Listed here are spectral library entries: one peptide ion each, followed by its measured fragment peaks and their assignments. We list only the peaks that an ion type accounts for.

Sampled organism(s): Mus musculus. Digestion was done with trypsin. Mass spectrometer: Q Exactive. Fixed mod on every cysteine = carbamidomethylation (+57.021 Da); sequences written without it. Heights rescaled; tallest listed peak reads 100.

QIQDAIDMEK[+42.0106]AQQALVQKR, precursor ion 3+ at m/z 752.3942
m/z: 101.071; Int: 33 "a_1+"
m/z: 126.091; Int: 41 "imm(K(ac)-NH3)"
m/z: 175.118; Int: 38 "y_1+"
m/z: 214.155; Int: 100 "a_2+"
m/z: 224.139; Int: 22 "b_2-H2O+"
m/z: 225.123; Int: 25 "b_2-NH3+"
m/z: 242.149; Int: 31 "b_2+"
m/z: 244.092; Int: 29 "int QD"
m/z: 315.129; Int: 19 "int QDA"
m/z: 353.181; Int: 44 "b_3-NH3+"
m/z: 431.272; Int: 47 "y_3+"
m/z: 467.224; Int: 16 "b_4-H2O+"
m/z: 468.208; Int: 85 "b_4-NH3+"
m/z: 530.341; Int: 27 "y_4+"
m/z: 539.245; Int: 25 "b_5-NH3+"
m/z: 546.223; Int: 8 "int DMEK[+42.0106]"
m/z: 643.422; Int: 42 "y_5+"
m/z: 651.345; Int: 18 "b_6-H2O+"
m/z: 714.461; Int: 58 "y_6+"
m/z: 766.371; Int: 27 "b_7-H2O+"
m/z: 842.520; Int: 58 "y_7+"
m/z: 970.578; Int: 58 "y_8+"
m/z: 1026.455; Int: 9 "b_9-H2O+"
m/z: 1041.613; Int: 82 "y_9+"
m/z: 1211.719; Int: 13 "y_10+"
m/z: 1471.802; Int: 40 "y_12+"
m/z: 1569.808; Int: 15 "y_13-NH3+"
m/z: 1586.828; Int: 79 "y_13+"
m/z: 1699.909; Int: 56 "y_14+"
m/z: 1770.945; Int: 26 "y_15+"
m/z: 1885.977; Int: 80 "y_16+"
m/z: 1997.007; Int: 91 "y_17-NH3+"
m/z: 2014.027; Int: 30 "y_17+"
Assignment confidence: very strong

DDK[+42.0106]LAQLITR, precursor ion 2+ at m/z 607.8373
m/z: 126.091; Int: 52 "imm(K(ac)-NH3)"
m/z: 143.118; Int: 3 "imm(K(ac))"
m/z: 175.118; Int: 16 "y_1+"
m/z: 276.166; Int: 14 "y_2+"
m/z: 313.185; Int: 3 "int LAQ"
m/z: 383.154; Int: 5 "b_3-H2O+"
m/z: 401.166; Int: 58 "b_3+"
m/z: 502.334; Int: 7 "y_4+"
m/z: 630.393; Int: 24 "y_5+"
m/z: 701.429; Int: 100 "y_6+"
m/z: 814.512; Int: 68 "y_7+"
Assignment confidence: very strong